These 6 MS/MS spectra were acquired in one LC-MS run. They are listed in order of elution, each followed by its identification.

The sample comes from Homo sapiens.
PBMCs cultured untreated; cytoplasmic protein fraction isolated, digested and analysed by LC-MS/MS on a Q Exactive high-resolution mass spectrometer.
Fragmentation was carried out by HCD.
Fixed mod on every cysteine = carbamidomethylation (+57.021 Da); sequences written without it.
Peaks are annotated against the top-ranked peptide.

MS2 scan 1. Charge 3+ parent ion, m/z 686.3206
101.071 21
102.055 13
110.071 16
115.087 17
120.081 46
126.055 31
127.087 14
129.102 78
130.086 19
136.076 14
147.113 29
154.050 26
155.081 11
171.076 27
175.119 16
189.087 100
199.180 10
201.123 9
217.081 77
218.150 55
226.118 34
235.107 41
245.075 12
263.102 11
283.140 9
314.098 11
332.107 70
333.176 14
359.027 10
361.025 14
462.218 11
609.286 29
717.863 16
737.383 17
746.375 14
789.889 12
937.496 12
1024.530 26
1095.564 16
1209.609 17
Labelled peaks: 147.113 is y(1) +K; 218.150 is y(2) +A; 333.176 is y(3) +D; 462.218 is y(4) +E; 609.286 is y(5) +F; 737.383 is y(6) +K; 937.496 is y(8) +SL; 1024.530 is y(9) +S; 1095.564 is y(10) +A; 1209.609 is y(11) +N; 717.863 is y(13)^2 +PQ; 746.375 is y(14)^2 +G; 789.889 is y(15)^2 +S; 217.081 is b(2) +SE; 332.107 is b(3) +D; 129.102 is y(1)-18; 130.086 is y(1)-17; 201.123 is y(2)-17; 314.098 is b(3)-18; 189.087 is a(2); 127.087 is internal GP-28; 155.081 is internal GP; 226.118 is internal PQ; 235.107 is internal FS; 245.075 is internal ED; 263.102 is internal DF; 283.140 is internal GPQ; 101.071 is Imm-Q; 102.055 is Imm-E; 120.081 is Imm-F
Best hit: SEDFSGPQNASSLKFEDAK
Certainty: secure, 99%
Calculated mass: 2055.9385 Da
Bond coverage: 15 of 18
Protein: Calpastatin (CAST, P20810)
Species: Homo sapiens
Neutral mass: 2055.940 Da

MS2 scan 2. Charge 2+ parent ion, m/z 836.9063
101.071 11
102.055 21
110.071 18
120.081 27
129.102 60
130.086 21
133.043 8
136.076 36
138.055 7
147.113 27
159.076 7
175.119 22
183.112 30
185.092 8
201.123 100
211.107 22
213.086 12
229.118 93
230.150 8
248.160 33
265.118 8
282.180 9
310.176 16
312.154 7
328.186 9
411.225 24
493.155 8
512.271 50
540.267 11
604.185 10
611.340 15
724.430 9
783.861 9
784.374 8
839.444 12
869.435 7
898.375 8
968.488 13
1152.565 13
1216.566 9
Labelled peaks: 147.113 is y(1) +K; 248.160 is y(2) +T; 411.225 is y(3) +Y; 512.271 is y(4) +T; 611.340 is y(5) +V; 724.430 is y(6) +L; 839.444 is y(7) +D; 968.488 is y(8) +E; 1216.566 is y(10) +TM[Oxidation]; 229.118 is b(2) +EV; 328.186 is b(3) +V; 129.102 is y(1)-18; 130.086 is y(1)-17; 230.150 is y(2)-18; 211.107 is b(2)-18; 310.176 is b(3)-18; 540.267 is b(5)-18; 102.055 is a(1); 201.123 is a(2); 265.118 is internal TY; 493.155 is internal TM[Oxidation]ED; 136.076 is Imm-Y
Best hit: EVVETM[Oxidation]EDLVTYTK
Certainty: secure, 99%
Calculated mass: 1671.7913 Da
Bond coverage: 11 of 13
Protein: Vinculin (VCL, P18206)
Species: Homo sapiens
Neutral mass: 1671.798 Da

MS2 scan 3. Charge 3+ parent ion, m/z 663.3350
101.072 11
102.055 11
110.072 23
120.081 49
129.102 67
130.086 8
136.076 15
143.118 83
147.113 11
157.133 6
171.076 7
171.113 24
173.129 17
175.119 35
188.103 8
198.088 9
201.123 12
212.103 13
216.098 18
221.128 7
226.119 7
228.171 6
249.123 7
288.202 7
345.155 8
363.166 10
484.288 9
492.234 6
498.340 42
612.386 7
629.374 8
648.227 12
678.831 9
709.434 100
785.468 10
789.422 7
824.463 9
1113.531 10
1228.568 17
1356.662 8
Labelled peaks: 175.119 is y(1) +R; 288.202 is y(2) +I; 498.340 is y(4) +PL; 612.386 is y(5) +N; 709.434 is y(6) +P; 824.463 is y(7) +D; 1113.531 is y(9) +CE; 1228.568 is y(10) +D; 1356.662 is y(11) +K; 678.831 is y(11)^2; 171.113 is b(2) +AV; 143.118 is a(2); 188.103 is internal NT-28; 198.088 is internal NT-18; 212.103 is internal PN; 216.098 is internal NT; 221.128 is internal TF-28; 228.171 is internal VK; 249.123 is internal TF; 345.155 is internal NTF-18; 363.166 is internal NTF; 102.055 is Imm-E; 120.081 is Imm-F
Best hit: AVNTFVKDCEDPNPLIR
Certainty: secure, 99%
Calculated mass: 1986.9833 Da
Bond coverage: 10 of 16
Protein: AP-1 complex subunit beta-1 (AP1B1, Q10567)
Species: Homo sapiens
Neutral mass: 1986.983 Da

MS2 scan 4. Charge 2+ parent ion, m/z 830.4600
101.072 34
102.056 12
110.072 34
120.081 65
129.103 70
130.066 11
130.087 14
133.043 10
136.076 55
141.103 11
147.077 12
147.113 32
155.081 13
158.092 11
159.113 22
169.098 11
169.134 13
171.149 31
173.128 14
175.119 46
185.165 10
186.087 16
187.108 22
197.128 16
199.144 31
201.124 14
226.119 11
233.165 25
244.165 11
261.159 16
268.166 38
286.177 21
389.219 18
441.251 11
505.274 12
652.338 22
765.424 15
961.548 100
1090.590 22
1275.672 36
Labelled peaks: 175.119 is y(1) +R; 505.274 is y(5); 652.338 is y(6) +F; 765.424 is y(7) +L; 961.548 is y(9) +PV; 1090.590 is y(10) +E; 1275.672 is y(12) +GQ; 199.144 is b(2) +VV; 286.177 is b(3) +S; 158.092 is y(1)-17; 268.166 is b(3)-18; 171.149 is a(2); 159.113 is internal VS-28; 169.098 is internal VS-18; 169.134 is internal PV-28; 186.087 is internal GQ; 187.108 is internal VS; 197.128 is internal PV; 233.165 is internal LF-28; 261.159 is internal LF; 101.072 is Imm-Q; 102.056 is Imm-E; 120.081 is Imm-F
Best hit: VVSVGQEPVLFSGSVR
Certainty: secure, 99%
Calculated mass: 1658.8992 Da
Bond coverage: 9 of 15
Protein: Antigen peptide transporter 2 (TAP2, Q03519)
Species: Homo sapiens
Neutral mass: 1658.905 Da

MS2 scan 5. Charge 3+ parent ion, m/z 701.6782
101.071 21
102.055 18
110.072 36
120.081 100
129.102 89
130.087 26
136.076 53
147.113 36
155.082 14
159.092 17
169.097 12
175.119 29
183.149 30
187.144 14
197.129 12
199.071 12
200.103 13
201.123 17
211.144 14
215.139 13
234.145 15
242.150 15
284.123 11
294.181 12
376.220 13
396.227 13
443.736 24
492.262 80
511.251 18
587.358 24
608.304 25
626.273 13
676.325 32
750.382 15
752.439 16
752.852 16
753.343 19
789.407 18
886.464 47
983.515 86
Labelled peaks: 147.113 is y(1) +K; 234.145 is y(2) +S; 376.220 is y(4) +AA; 676.325 is y(7) +GQD; 789.407 is y(8) +L; 886.464 is y(9) +P; 443.736 is y(9)^2; 983.515 is y(10) +P; 492.262 is y(10)^2; 200.103 is b(2) +QA; 129.102 is y(1)-18; 130.087 is y(1)-17; 284.123 is b(3)-17; 396.227 is b(4)-18; 511.251 is b(5)-18; 626.273 is b(6)-18; 101.071 is a(1); 183.149 is internal LP-28; 187.144 is internal TL-28; 197.129 is internal TL-18; 211.144 is internal LP; 215.139 is internal TL; 608.304 is internal PPLGQD; 120.081 is Imm-F
Best hit: QATLDDFDTLPPLGQDAASK
Certainty: probable, 90%
Calculated mass: 2102.0168 Da
Bond coverage: 8 of 19
Protein: Talin-1 (TLN1, Q9Y490)
Species: Homo sapiens
Neutral mass: 2102.013 Da

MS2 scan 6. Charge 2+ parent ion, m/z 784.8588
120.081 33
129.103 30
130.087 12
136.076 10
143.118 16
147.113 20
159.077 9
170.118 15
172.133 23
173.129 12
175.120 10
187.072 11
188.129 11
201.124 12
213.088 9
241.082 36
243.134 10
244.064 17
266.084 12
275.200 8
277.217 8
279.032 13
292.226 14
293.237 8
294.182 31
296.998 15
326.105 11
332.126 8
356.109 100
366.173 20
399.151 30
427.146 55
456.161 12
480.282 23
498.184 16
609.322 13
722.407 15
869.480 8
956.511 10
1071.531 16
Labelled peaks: 147.113 is y(1) +K; 294.182 is y(2) +F; 480.282 is y(4) +SV; 609.322 is y(5) +E; 722.407 is y(6) +L; 869.480 is y(7) +F; 956.511 is y(8) +S; 1071.531 is y(9) +D; 241.082 is b(2) +[Gln->pyro-Glu]-QE; 356.109 is b(3) +D; 427.146 is b(4) +A; 498.184 is b(5) +A; 129.103 is y(1)-18; 130.087 is y(1)-17; 213.088 is a(2); 399.151 is a(4); 159.077 is internal DA-28; 187.072 is internal DA; 243.134 is internal LE; 120.081 is Imm-F
Best hit: [Gln->pyro-Glu]-QEDAADSFLESVFK
Certainty: secure, 99%
Calculated mass: 1567.7042 Da
Bond coverage: 11 of 13
Protein: Unconventional myosin-If (MYO1F, O00160)
Species: Homo sapiens
Neutral mass: 1567.703 Da